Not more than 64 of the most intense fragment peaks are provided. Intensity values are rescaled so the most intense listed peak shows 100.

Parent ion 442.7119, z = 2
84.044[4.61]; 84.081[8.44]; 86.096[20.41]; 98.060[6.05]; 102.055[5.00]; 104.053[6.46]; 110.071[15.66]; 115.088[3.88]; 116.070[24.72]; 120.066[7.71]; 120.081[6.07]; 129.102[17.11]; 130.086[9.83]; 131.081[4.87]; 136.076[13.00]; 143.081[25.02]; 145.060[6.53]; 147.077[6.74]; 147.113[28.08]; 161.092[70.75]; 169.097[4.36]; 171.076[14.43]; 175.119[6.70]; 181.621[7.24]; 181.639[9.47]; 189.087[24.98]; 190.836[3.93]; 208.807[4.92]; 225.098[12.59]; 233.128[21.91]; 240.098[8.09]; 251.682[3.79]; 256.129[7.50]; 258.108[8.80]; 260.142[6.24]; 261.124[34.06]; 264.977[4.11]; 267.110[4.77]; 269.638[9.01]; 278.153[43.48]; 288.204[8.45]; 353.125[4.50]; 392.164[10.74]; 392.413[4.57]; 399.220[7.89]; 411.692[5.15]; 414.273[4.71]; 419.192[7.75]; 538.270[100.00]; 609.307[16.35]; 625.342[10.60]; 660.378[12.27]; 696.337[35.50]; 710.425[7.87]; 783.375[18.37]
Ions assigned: y1 (147.113), y2 (278.153), y4 (538.270), y4^2 (269.638), y5 (609.307), y6 (696.337), y7 (783.375), b2 (189.087), y1-H2O (129.102), y1-NH3 (130.086), y2-H2O (260.142), y2-NH3 (261.124), b2-H2O (171.076), b3-H2O (258.108), a2 (161.092), internal AP (169.097), internal SAP (256.129), internal PYM (392.164), internal SAPY (419.192), immonium K-NH3 (84.081), immonium M (104.053), immonium Y (136.076)
ID: TSSAPYMK
How sure: confident
Bonds covered: 6 of 7
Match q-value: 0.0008
Precursor neutral mass: 883.409 Da
Residues whose order the peaks leave open: P5-Y6

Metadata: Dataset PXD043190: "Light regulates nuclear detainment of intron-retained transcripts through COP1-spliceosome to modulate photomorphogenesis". Sample from Arabidopsis thaliana. The sample: genotype: DCS3 overexpression (HA tag); treatment: immunoprecipitation bait DCS3 (HA tag). The enzyme used for digestion was trypsin. Instrument: Orbitrap Fusion, HCD.